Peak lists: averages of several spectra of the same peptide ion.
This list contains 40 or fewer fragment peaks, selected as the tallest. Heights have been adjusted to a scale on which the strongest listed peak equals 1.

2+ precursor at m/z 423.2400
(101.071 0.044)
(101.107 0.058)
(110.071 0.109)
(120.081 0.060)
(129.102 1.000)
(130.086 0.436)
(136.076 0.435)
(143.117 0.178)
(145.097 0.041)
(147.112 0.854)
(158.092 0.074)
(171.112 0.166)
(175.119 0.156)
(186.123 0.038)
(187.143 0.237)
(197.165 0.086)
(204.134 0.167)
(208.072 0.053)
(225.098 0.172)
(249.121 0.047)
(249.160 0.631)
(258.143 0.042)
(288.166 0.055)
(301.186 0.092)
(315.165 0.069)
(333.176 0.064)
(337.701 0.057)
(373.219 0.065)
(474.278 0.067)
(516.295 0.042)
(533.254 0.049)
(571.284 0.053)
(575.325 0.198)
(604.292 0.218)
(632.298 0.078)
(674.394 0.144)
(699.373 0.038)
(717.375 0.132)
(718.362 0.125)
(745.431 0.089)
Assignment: KIAAEEGK, probability 99%
Modifications: none
Formula: C36H64N10O13
Matched intensity: 46%
Bonds covered: 6 of 7
Source protein: Valine--tRNA ligase (valS, P07118)
Position in protein: 93-100
Protein's organism: Escherichia coli
Order not fixed by the main ion series: A4-E5
Matched peaks: a1 101.107 | y1-H2O 129.102 | y1-NH3 130.086 | y1 147.112 | y2-H2O 186.123 | y2 204.134 | y3-H2O 315.165 | y3 333.176 | y5 533.254 | y6 604.292 | y7 717.375

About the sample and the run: Source species: Escherichia coli. Fragmentation type: HCD.